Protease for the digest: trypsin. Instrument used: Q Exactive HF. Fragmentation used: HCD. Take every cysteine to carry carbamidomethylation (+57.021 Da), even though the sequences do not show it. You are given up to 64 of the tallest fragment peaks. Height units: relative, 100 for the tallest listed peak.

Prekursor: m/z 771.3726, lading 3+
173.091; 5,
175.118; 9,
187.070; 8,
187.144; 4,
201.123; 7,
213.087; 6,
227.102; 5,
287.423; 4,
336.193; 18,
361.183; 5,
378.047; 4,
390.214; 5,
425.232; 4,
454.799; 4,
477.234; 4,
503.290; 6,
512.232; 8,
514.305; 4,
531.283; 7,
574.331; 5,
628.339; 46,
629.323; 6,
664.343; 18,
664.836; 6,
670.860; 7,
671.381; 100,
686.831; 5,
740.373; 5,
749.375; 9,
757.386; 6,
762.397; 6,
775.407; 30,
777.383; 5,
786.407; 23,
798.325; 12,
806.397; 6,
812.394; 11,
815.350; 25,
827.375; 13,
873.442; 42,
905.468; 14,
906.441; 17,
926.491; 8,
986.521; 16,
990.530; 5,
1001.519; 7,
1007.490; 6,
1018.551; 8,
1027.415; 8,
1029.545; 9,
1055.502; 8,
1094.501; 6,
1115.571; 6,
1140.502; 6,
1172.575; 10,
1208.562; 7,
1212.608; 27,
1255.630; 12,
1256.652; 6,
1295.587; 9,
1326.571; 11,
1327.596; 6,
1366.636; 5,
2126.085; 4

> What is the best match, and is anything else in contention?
{"ADGSQENLPDLGELSDPALQSR": "very high"}

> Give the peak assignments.
  671.381 y_6
  873.442 y_8
  815.350 b_8
  786.407 y_7
  336.193 y_6++
  986.521 y_9
  798.325 b_8-NH3
  1326.571 b_13
  1172.575 y_11
  749.375 y_14++
  175.118 y_1
  187.070 b_2
  1027.415 b_10
  512.232 int(PDLGE)
  201.123 int(LS)
  503.290 y_4
  1140.502 b_11
  213.087 int(PD)
  1115.571 y_10
  740.373 y_14-H2O++
  574.331 y_5
Probable second peptide in the scan: KDLYANTVLSGGSTMFPGIADR [z=3] - y_3 361.183, y_5 531.283, y_6 628.339, y_7 775.407, b_7 806.397, b_8 905.468, y_8 906.441, y_9 1007.490, b_9 1018.551, y_12 1208.562